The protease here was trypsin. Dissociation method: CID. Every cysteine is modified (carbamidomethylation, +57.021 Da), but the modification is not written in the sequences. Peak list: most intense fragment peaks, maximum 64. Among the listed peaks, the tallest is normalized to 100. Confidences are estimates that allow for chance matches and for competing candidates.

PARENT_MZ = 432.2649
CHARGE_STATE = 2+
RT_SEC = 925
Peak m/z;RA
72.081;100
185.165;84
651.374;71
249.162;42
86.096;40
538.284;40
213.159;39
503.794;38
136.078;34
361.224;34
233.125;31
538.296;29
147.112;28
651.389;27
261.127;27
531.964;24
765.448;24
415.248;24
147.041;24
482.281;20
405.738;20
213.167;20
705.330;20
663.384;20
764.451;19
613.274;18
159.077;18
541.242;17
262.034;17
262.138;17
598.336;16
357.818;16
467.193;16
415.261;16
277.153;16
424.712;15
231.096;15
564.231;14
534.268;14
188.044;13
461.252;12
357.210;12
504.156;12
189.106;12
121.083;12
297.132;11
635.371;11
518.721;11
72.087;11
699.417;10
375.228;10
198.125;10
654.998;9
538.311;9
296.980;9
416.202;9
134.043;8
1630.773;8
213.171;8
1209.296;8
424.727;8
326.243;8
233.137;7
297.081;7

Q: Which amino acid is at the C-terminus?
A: Residue: lysine (K).

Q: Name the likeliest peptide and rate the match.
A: {"VLIYLDK": "99%"}

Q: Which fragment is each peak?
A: 72.081 = immonium V, 86.096 = immonium L/I, 136.078 = immonium Y, 147.112 = y(1), 185.165 = a(2), 213.159 = b(2), 262.138 = y(2), 326.243 = b(3), 357.210 = y(3)-18, 375.228 = y(3), 538.284 = y(4), 651.374 = y(5), 699.417 = b(6)-18, 764.451 = y(6)

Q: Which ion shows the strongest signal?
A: m/z 72.081, ion immonium V, the immonium ion of valine.

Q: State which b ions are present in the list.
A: b2 and b3.

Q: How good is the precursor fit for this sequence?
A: Compared with the calculated m/z (432.2655), the error amounts to -1.3 ppm.

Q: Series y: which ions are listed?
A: y1, y2, y3, y4, y5 and y6.